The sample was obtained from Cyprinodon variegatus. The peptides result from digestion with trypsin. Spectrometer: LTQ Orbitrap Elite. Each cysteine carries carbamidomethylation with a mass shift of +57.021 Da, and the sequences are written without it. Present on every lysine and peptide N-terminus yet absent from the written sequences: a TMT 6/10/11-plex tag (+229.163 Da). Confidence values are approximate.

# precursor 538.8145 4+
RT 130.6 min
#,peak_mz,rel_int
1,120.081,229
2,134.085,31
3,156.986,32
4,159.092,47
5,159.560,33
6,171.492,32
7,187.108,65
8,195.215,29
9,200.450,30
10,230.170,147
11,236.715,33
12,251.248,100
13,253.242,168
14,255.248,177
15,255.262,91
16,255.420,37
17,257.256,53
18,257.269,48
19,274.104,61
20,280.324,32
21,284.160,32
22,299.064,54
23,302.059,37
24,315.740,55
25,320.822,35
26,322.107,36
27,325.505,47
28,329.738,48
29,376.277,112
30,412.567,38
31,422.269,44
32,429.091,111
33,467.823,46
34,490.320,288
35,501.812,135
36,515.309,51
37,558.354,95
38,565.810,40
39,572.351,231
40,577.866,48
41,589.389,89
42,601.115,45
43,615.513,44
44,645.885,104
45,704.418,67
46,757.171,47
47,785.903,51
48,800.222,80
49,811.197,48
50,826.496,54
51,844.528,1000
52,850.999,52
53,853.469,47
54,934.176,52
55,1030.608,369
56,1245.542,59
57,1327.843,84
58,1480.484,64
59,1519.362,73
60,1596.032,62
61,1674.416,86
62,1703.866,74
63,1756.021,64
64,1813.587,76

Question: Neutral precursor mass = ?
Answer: (m/z − 1.00728) × 4 = 2151.229 Da.

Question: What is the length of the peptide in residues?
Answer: The peptide has 13 residues.

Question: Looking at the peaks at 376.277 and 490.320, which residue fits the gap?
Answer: Gap 114.043: asparagine (N), residue mass 114.043.

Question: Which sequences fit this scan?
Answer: KAADWLFSADVNK
Confidence: 0.99
Competing matches: none found

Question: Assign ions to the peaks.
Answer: y1+ +K = 376.28, y2+ +N = 490.32, y3+ +V = 589.39, y4+ +D = 704.42, b2++ +KA = 329.74, b4+ +AD = 844.53, b5+ +W = 1030.61, b6++ +L = 572.35, b7++ +F = 645.89, internal SAD = 274.10, imm(F) = 120.08, imm(W) = 159.09, cleaved tag = 230.17

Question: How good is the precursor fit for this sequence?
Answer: The calculated m/z comes out at 538.8147, for an error of -0.4 ppm.

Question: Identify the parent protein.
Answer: Sarcosine dehydrogenase, mitochondrial (A0A3Q2E2A2), residues 585 to 597; number of other genes with the same peptide: 1.

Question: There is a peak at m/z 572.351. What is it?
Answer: At m/z 572.351: b6++, corresponding to the first 6 residues (KAADWL), charge 2+.

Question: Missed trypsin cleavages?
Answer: After K1; 1 in total.